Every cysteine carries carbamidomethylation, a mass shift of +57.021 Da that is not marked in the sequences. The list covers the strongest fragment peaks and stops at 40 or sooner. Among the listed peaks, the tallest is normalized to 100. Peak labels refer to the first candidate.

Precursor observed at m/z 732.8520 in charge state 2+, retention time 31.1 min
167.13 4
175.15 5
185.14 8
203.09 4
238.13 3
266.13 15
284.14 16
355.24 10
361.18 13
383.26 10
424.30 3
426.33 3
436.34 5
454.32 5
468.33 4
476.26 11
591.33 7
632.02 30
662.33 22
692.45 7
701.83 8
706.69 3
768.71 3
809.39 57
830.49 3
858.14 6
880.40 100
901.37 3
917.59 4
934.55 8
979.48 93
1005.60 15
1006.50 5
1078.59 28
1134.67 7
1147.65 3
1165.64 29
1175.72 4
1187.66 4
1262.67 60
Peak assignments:
- y3, 361.18
- y4, 476.26
- y5, 591.33
- y6, 662.33
- y7, 809.39
- y8, 880.40
- y9, 979.48
- y10, 1078.59
- y11, 1165.64
- y12, 1262.67
- y12^2, 632.02
- b2, 203.09
- y11-H2O, 1147.65
- b2-H2O, 185.14
- b5-H2O, 468.33
Suggested sequence: TTPSVVAFADDGER
Probability: 0.99
Molecular formula: C62H97N17O24
Theoretical neutral mass: 1463.6892 Da
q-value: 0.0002

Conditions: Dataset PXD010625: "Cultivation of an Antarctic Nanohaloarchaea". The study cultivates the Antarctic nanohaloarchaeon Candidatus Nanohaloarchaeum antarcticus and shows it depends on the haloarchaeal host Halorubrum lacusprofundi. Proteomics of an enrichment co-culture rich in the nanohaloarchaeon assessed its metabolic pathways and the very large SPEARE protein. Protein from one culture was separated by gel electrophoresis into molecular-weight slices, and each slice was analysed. Sample conditions: run type: fraction series; organism: Candidatus Nanohaloarchaeum antarcticus with Halorubrum lacusprofundi (enrichment co-culture); material: cells (whole cell protein extract); extract: SDS-PAGE gel slice, in-gel trypsin digest; fraction: gel slice 95-175 kDa. Cleaved with trypsin. The experiment used Orbitrap Fusion Lumos as its mass spectrometer. Expect fragment mass errors of up to 0.5 m/z.